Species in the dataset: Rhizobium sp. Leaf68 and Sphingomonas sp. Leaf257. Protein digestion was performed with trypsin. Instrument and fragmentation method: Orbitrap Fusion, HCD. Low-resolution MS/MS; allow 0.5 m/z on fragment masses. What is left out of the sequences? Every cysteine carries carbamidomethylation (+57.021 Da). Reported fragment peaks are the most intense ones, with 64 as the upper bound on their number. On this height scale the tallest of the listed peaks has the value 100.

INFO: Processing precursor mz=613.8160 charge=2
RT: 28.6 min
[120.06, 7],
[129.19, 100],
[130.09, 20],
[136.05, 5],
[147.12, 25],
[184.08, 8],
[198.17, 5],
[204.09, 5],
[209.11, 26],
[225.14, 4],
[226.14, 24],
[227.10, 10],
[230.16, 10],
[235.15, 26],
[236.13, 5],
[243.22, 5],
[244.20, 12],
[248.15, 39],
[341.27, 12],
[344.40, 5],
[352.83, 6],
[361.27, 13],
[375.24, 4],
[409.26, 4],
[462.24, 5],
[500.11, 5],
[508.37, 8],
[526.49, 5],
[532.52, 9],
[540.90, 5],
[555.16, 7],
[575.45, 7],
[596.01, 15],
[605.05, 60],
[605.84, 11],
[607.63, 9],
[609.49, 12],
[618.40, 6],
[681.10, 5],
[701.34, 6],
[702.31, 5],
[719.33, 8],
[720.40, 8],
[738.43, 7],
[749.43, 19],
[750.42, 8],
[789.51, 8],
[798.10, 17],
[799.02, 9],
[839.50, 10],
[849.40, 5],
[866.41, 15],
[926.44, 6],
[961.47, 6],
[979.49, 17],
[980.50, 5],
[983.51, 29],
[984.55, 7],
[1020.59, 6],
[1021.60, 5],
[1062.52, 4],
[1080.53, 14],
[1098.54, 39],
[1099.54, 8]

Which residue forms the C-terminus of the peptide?
Lysine [K].

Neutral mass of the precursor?
M = (m/z − 1.00728) × 2 = 1225.617 Da.

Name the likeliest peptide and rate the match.
  KDGSTETFLTK: very strong, 99%

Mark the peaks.
- 129.19: y1-H2O
- 605.05: parent-H2O++
- 1098.54: y10
- 248.15: y2
- 983.51: y9
- 147.12: y1
- 226.14: b2-H2O
- 979.49: b9
- 866.41: b8
- 1080.53: b10
- 361.27: y3
- 609.49: y5
- 244.20: b2
- 839.50: y7
- 230.16: y2-H2O
- 508.37: y4
- 1099.54: y10 iso1
- 720.40: y6-H2O
- 719.33: b7
- 984.55: y9 iso1
- 738.43: y6
- 120.06: imm F
- 618.40: b6
- 926.44: y8
- 701.34: b7-H2O
- 961.47: b9-H2O
- 980.50: b9 iso1
- 849.40: b8-NH3
- 1062.52: b10-H2O

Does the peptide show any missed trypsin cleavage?
n = 1; after K1.

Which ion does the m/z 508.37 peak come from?
What appears at m/z 508.37 is y4, namely the last 4 residues (FLTK), charge 1+.